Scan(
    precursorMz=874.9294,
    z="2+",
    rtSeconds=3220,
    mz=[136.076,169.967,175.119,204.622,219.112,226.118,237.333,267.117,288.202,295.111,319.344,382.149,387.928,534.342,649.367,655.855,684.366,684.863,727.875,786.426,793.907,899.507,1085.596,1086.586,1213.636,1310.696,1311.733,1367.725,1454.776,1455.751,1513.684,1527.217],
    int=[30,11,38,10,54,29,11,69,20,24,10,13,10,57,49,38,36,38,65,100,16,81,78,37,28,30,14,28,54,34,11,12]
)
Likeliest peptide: YMSGPQWLHDFVLR
P(correct): 0.99
PTMs: none | Molecular formula: C82H117N21O20S | Calculated mass: 1747.8504 Da | Precursor error: -3.5 ppm | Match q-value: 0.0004 | Protein: UDP-N-acetylmuramate--L-alanyl-gamma-D-glutamyl-meso-2,6-diaminoheptandioate ligase (mpl, P37773) | Protein positions: 88-101 | Protein's organism: Escherichia coli | Cleavage: one end was not made by the enzyme | Residues whose order the peaks leave open: Y1-M2, F11-V12
Assignments: 136.08 imm Y, 175.12 y1, 226.12 int. PQ, 267.12 a2, 288.20 y2, 295.11 b2, 382.15 b3, 534.34 y4, 649.37 y5, 655.86 y10++, 684.37 y11++, 684.86 y11++ 13C, 727.88 y12++, 786.43 y6, 899.51 y7, 1085.60 y8, 1213.64 y9, 1310.70 y10, 1367.73 y11, 1454.78 y12

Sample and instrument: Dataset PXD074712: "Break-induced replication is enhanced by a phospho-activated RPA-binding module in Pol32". Species in the dataset: Escherichia coli and Saccharomyces cerevisiae. For digestion, trypsin was used. The spectra come from Orbitrap Exploris 480, and fragmentation was by HCD.